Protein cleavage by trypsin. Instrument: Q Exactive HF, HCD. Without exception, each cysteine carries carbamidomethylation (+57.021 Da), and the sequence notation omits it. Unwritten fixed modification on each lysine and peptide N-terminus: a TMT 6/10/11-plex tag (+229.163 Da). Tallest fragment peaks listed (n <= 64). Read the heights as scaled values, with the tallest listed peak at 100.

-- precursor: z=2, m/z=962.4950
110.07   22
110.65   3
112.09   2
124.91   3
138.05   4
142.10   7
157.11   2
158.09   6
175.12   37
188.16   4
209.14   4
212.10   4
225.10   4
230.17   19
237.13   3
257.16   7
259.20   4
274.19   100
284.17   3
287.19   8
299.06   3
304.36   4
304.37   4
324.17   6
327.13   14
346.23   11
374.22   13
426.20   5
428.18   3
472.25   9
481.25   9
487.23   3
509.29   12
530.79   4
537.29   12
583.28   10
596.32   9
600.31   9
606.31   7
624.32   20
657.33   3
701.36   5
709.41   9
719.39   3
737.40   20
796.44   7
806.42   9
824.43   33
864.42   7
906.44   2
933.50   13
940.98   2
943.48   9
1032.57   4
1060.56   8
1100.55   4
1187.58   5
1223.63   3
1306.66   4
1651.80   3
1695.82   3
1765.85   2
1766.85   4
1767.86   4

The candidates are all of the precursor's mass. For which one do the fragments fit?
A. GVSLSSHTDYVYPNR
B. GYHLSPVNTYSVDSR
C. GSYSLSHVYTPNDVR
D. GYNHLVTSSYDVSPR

Best fit: C
Matches (b and y ions) = 2 for A, 2 for B, 17 for C and 4 for D.

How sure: 99%
Interpreted peaks: y1 = 175.12 | y2 = 274.19 | y5 = 600.31 | y6 = 701.36 | y7 = 864.42 | y9 = 1100.55 | y10 = 1187.58 | b1 = 287.19 | b2 = 374.22 | b3 = 537.29 | b4 = 624.32 | b5 = 737.40 | b6 = 824.43 | b7^2 = 481.25 | b8 = 1060.56 | b8^2 = 530.79 | b9 = 1223.63 | y1-18 = 157.11 | y1-17 = 158.09 | y2-17 = 257.16 | y5-17 = 583.28 | b4-18 = 606.31 | b5-18 = 719.39 | b6-18 = 806.42 | b7-18 = 943.48 | b7-18^2 = 472.25 | b10-18 = 1306.66 | a1 = 259.20 | a2 = 346.23 | a3 = 509.29 | a4 = 596.32 | a5 = 709.41 | a6 = 796.44 | a8 = 1032.57 | internal-HV-28 = 209.14 | internal-PN = 212.10 | internal-SH = 225.10 | internal-HV = 237.13 | internal-SHV = 324.17 | internal-PND = 327.13 | internal-PNDV = 426.20 | internal-TPND = 428.18 | internal-SHVY = 487.23 | immonium H = 110.07 | immonium R-17 = 112.09 | whole tag = 230.17